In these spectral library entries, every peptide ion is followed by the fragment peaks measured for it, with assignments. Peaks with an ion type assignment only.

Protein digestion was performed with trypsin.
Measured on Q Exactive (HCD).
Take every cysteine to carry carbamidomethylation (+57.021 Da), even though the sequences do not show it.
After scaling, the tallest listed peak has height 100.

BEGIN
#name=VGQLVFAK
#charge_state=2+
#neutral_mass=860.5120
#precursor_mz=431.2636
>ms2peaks
72.0815  100.0 immonium V
84.0450  4.1 immonium Q-NH3
84.0813  5.6 immonium K-NH3
86.0970  10.0 immonium L/I
101.0714  14.6 immonium Q
120.0810  13.2 immonium F
129.1024  12.8 a2
130.0863  6.9 y1-NH3
147.1128  16.2 y1
157.0972  11.0 b2
185.1649  1.3 internal LV-CO
186.0874  7.0 internal GQ
200.1395  1.2 y2-H2O
213.1594  2.4 internal LV
218.1499  10.6 y2
242.1496  1.5 internal QL
285.1557  5.1 b3
299.1712  6.5 internal GQL
341.2188  1.5 internal QLV
353.2181  1.3 y6^2+
360.2276  2.0 internal LVF
365.2184  14.5 y3
370.2455  1.1 a4
398.2396  2.4 b4
464.2865  6.8 y4
577.3714  5.7 y5
688.4046  1.7 y6-NH3
705.4283  1.7 y6
745.4233  2.3 y7-NH3
762.4501  10.1 y7
END
Reliability: 0.99